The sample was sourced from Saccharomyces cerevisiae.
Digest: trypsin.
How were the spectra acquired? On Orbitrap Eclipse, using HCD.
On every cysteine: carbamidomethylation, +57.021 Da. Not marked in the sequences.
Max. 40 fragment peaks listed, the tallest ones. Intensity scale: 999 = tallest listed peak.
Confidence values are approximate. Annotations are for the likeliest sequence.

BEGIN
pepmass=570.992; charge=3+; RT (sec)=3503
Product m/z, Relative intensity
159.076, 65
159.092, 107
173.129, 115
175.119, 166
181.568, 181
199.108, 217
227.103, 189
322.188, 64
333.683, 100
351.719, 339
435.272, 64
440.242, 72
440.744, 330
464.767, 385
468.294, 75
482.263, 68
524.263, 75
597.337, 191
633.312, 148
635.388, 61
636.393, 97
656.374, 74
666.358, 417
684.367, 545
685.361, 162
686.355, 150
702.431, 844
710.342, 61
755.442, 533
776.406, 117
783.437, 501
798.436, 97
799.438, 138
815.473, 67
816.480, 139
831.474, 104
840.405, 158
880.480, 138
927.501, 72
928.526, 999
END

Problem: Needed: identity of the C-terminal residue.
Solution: Residue: arginine (R).

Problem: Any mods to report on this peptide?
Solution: Yes. Mods: acetylation on K11.

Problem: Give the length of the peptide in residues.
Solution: 14 residues long.

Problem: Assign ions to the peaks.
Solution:
175.119	y1+ +R
322.188	y2+ +F
435.272	y3+ +L
702.431	y5+ +PK[Acetyl]
351.719	y5++
831.474	y6+ +E
928.526	y7+ +P
464.767	y7++
468.294	b4+
597.337	b5+ +E
684.367	b6+ +S
783.437	b7+ +V
440.744	b8++ +P
666.358	b6-H2O+
333.683	b6-H2O++
656.374	a6+
755.442	a7+
199.108	int. PT
227.103	int. PE

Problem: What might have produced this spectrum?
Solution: RLPTESVPEPK[Acetyl]LFR
Confidence: 99%

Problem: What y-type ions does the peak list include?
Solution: y1, y2, y3, y5, y6 and y7.